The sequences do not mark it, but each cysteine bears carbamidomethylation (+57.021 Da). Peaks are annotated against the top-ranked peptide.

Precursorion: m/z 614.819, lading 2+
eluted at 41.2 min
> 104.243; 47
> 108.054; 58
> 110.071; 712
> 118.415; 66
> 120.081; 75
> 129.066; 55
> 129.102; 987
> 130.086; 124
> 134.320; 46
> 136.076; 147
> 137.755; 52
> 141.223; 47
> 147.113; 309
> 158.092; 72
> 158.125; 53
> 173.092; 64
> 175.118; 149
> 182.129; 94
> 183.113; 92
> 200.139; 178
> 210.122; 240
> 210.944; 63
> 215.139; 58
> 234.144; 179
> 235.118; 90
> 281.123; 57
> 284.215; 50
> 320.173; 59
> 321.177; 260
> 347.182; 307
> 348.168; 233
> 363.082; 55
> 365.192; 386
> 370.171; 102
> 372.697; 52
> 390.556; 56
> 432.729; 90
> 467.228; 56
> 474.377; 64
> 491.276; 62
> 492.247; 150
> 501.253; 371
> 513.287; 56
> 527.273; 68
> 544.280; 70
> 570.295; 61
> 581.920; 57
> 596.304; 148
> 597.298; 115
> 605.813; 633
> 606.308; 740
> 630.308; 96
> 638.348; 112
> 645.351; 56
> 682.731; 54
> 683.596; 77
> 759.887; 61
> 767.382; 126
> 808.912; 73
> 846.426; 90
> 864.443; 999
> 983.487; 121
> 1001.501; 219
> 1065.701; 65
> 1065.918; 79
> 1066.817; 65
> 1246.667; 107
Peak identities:
mz,ion
110.071,imm H
120.081,imm F
129.102,y1-H2O
130.086,y1-NH3
147.113,y1
200.139,a2
210.122,b2-H2O
234.144,y2
235.118,int(HP)
321.177,y3
347.182,b3-H2O
348.168,b3-NH3
365.192,b3
432.729,y8²⁺
491.276,y5
492.247,y9-H2O²⁺
501.253,y9²⁺
605.813,precursor-H2O²⁺
606.308,precursor-NH3²⁺
638.348,y6
767.382,y7
846.426,y8-H2O
864.443,y8
983.487,y9-H2O
1001.501,y9
Proposed peptide: QVHPEFGISSK (99%)
Chemical formula: C55H85N15O17; Calculated monoisotopic mass: 1227.6248 Da; Matched intensity: 72%; Cleavages seen: 8 of 10; Neutral mass: 1227.623 Da

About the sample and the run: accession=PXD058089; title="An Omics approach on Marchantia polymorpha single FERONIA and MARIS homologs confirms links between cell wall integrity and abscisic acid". Organism: Marchantia polymorpha. Experimental condition: run type: fraction series; material: thallus with rhizoids; pooled conditions: Tak-1, Tak-2, Mpfer-1, Mpmri-1; extract: strong cation exchange fractionation; fraction: SCX fraction 8. The enzyme used for digestion was trypsin. Instrument used: Q Exactive Plus. Fragmentation used: HCD.